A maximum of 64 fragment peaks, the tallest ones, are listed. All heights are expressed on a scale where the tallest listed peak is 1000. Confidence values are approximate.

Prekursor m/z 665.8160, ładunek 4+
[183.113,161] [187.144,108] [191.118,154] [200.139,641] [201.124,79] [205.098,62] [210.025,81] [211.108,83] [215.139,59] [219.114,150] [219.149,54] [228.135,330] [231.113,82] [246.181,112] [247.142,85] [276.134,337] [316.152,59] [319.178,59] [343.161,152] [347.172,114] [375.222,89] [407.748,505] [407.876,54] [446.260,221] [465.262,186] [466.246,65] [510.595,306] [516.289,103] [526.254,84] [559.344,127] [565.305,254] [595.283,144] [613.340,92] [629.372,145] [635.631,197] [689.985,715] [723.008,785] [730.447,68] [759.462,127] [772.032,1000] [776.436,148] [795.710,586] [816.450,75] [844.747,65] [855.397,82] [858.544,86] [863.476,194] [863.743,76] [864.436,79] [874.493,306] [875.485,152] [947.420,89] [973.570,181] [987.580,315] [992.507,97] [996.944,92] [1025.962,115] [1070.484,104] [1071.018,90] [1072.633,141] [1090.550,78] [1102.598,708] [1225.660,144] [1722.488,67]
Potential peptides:
#1 AGFAFVYMEDERDAEDAIRALDR (prob. 99%)
Modified residues: none; Molecular formula: C115H174N32O39S; Calculated mass: 2659.2337 Da; Matched intensity: 47%; Cleavages seen: 10 of 22; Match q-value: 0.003
Identified fragments:
[183.113,161](none) [187.144,108](none) [191.118,154](int FA-CO) [200.139,641](none) [201.124,79](none) [205.098,62](int GF) [210.025,81](none) [211.108,83](none) [215.139,59](none) [219.114,150](int FA) [219.149,54](int FV-CO) [228.135,330](none) [231.113,82](none) [246.181,112](none) [247.142,85](int FV) [276.134,337](b3) [316.152,59](none) [319.178,59](a4) [343.161,152](none) [347.172,114](b4) [375.222,89](none) [407.748,505](y7(2+)) [407.876,54](none) [446.260,221](none) [465.262,186](y8(2+)) [466.246,65](none) [510.595,306](y13(3+)) [516.289,103](none) [526.254,84](none) [559.344,127](none) [565.305,254](y10(2+)) [595.283,144](none) [613.340,92](y5-NH3) [629.372,145](none) [635.631,197](y16(3+)) [689.985,715](y17(3+)) [723.008,785](y18(3+)) [730.447,68](none) [759.462,127](none) [772.032,1000](y19(3+)) [776.436,148](none) [795.710,586](y20(3+)) [816.450,75](none) [844.747,65](none) [855.397,82](none) [858.544,86](none) [863.476,194](none) [863.743,76](y22(3+)) [864.436,79](none) [874.493,306](none) [875.485,152](none) [947.420,89](none) [973.570,181](none) [987.580,315](none) [992.507,97](none) [996.944,92](none) [1025.962,115](y17-NH3(2+)) [1070.484,104](none) [1071.018,90](none) [1072.633,141](none) [1090.550,78](none) [1102.598,708](none) [1225.660,144](none) [1722.488,67](none)
Another precursor seems to contribute: THNLEPYFESFINNLR, charge 3, m/z 665.33; its peaks: y4 = 516.29 | b5 = 595.28 | y5 = 629.37 | b7 = 855.40 | y7 = 863.48

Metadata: Sample source (organism): Arabidopsis thaliana. Sample conditions: strain: Col-0; material: seedlings; time: 2 weeks old. Digestion: trypsin. Instrument = Q Exactive; fragmentation = HCD.